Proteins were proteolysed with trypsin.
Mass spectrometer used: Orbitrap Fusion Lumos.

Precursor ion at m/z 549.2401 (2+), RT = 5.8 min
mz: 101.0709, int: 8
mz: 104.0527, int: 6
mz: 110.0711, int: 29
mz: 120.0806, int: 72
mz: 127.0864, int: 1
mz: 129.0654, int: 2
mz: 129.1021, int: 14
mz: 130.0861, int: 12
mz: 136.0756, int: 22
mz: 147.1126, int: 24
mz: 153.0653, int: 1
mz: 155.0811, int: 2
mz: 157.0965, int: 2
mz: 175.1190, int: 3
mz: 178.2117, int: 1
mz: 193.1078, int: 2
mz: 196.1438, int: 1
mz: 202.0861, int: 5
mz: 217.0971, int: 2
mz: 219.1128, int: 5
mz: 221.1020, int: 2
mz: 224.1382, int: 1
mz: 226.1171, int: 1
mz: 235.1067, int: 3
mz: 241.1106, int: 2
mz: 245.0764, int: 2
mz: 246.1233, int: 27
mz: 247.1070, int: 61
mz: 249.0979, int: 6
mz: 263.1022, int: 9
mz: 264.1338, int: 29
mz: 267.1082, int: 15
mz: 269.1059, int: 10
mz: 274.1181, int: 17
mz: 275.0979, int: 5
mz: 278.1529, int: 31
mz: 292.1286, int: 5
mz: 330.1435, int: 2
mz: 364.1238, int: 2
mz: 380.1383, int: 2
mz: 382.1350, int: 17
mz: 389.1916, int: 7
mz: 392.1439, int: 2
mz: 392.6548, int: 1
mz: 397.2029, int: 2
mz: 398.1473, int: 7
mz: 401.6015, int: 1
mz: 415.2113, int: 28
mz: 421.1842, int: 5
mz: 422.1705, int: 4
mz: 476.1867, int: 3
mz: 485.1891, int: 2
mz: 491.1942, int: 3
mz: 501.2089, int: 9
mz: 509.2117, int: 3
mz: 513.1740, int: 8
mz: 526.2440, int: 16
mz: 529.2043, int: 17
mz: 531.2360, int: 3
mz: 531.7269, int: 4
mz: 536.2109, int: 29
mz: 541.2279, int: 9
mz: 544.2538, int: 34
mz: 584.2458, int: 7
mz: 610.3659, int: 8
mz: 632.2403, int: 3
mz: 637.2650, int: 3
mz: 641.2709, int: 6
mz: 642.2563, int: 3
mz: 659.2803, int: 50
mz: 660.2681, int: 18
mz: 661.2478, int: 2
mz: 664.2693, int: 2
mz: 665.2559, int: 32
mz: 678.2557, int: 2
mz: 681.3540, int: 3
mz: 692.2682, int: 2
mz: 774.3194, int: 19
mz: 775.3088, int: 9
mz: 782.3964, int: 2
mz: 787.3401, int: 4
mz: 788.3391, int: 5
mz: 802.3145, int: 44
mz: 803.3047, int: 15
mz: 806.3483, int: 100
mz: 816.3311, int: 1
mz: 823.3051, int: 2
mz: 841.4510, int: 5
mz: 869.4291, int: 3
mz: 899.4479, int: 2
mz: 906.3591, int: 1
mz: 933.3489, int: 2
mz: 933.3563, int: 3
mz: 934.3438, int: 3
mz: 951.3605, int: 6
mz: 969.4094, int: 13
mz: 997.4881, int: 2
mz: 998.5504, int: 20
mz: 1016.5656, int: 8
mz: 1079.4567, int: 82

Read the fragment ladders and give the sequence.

Precursor m/z 549.2401 at 2+ works out to 1096.466 Da neutral mass.

y ladder, starting at 19.018 for water plus a proton, read from the C-terminus:
y1 147.1126: +128.0948 = K
y2 278.1529: +131.0403 = M
y3 415.2113: +137.0584 = H
y4 544.2538: +129.0425 = E
y5 659.2803: +115.0265 = D
y6 806.3483: +147.0680 = F
y7 969.4094: +163.0611 = Y
From the last y ion to the whole peptide (MH+): 128.06 = Q

From a start of one proton (1.007), the b ions read from the N-terminal end:
b2 292.1286: +291.1213 = a gap, perhaps Q + Y
b? 951.3605: +659.2319 = unidentified residues
MH+ less water exceeds the last b ion by 128.10, corresponding to K

The peptide matched here is QYFDEHMK; its mass is calculated as 1096.465 Da.

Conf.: 0.99
Marked peaks: {"a(1)": 101.07, "M immonium": 104.05, "H immonium": 110.07, "F immonium": 120.08, "y(1)-H2O": 129.10, "y(1)-NH3": 130.09, "Y immonium": 136.08, "y(1)": 147.11, "FD-CO internal": 235.11, "HM-CO internal": 241.11, "DE internal": 245.08, "EH-H2O internal": 249.10, "FD internal": 263.10, "a(2)": 264.13, "EH internal": 267.11, "HM internal": 269.11, "b(2)-H2O": 274.12, "y(2)": 278.15, "b(2)": 292.13, "y(5)(2+)": 330.14, "DEH-H2O internal": 364.12, "EHM-H2O internal": 380.14, "DEH internal": 382.14, "FDE internal": 392.14, "y(3)-H2O": 397.20, "EHM internal": 398.15, "y(3)": 415.21, "b(3)-H2O": 421.18, "b(3)-NH3": 422.17, "b(7)(2+)": 476.19, "DEHM internal": 513.17, "y(4)-H2O": 526.24, "FDEH internal": 529.20, "b(4)-H2O": 536.21, "y(4)": 544.25, "y(5)-H2O": 641.27, "y(5)-NH3": 642.26, "y(5)": 659.28, "b(5)-H2O": 665.26, "y(6)-H2O": 788.34, "b(6)-H2O": 802.31, "b(6)-NH3": 803.30, "y(6)": 806.35, "b(7)-H2O": 933.36, "b(7)-NH3": 934.34, "b(7)": 951.36, "y(7)": 969.41}